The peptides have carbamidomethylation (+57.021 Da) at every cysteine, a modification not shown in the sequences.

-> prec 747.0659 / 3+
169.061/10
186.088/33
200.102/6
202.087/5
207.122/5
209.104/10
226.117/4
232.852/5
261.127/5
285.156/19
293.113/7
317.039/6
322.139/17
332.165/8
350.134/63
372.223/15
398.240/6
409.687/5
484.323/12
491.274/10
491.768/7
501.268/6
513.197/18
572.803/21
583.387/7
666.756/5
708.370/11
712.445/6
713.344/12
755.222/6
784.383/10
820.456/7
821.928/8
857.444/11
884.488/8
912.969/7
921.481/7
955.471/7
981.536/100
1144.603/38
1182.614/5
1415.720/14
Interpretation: GQVLQAGGIPHNLGIAPDEPQK (very likely, 90%)
Modifications: none | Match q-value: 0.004 | Taxon: Aquifex aeolicus | Residues the ladder does not order: G1-Q2, G7-I9, P10-I15, P17-D18, P20-K22
Peak annotations: b2-NH3 169.061; b2 186.088; b3 285.156; y3 372.223; b4 398.240; y4 501.268; y13^2 708.370; y6 713.344; y7 784.383; y16^2 821.928; y17^2 857.444; y18-NH3^2 912.969; y18^2 921.481; y13 1415.720

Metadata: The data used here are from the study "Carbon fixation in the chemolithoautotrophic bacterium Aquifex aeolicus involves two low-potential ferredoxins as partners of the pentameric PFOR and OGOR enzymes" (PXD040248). The sample analysed here came from Aquifex aeolicus. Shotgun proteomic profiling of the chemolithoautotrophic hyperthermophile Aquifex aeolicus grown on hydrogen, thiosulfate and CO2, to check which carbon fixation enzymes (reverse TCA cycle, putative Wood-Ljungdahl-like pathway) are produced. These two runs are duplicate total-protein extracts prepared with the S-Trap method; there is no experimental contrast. Sample details: strain: VF5; material: cells; medium: SME mineral medium with H2/CO2 and thiosulfate; time: late exponential phase; extract: soluble fraction. Peptides were produced with trypsin as the protease. Tandem mass spectra were obtained on Q Exactive by means of HCD fragmentation.